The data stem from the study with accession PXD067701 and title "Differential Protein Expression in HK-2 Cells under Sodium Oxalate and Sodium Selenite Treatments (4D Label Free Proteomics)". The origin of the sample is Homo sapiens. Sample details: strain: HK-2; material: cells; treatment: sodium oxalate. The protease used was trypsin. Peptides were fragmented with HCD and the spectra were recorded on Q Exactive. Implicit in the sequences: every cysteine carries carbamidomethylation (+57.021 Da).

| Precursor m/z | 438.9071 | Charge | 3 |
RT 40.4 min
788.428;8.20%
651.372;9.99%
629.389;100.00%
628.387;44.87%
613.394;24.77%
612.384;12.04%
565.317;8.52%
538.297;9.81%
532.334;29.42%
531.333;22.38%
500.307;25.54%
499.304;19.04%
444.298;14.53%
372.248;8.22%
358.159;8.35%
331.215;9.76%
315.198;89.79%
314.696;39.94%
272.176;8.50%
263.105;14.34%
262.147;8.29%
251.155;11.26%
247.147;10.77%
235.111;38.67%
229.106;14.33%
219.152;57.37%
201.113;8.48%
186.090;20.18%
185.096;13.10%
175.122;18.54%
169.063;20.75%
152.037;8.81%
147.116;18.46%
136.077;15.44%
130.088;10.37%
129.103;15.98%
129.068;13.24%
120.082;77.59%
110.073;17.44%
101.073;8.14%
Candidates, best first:
1) GQPMIHIYLDK | probable
Elemental formula: C60H95N15O16S
Explained intensity: 17%
Cleavages seen: 4 of 10
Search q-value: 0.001
Taxon: Homo sapiens
Observed mass: 1313.699 Da
Specificity: one end was not made by the enzyme
Matched peaks:
  169.063 b2-17
  186.090 b2
  147.116 y1
  110.073 imm H
  129.103 y1-18
  136.077 imm Y
  130.088 y1-17
  538.297 y4
  565.317 y9^2
  262.147 y2
  101.073 imm Q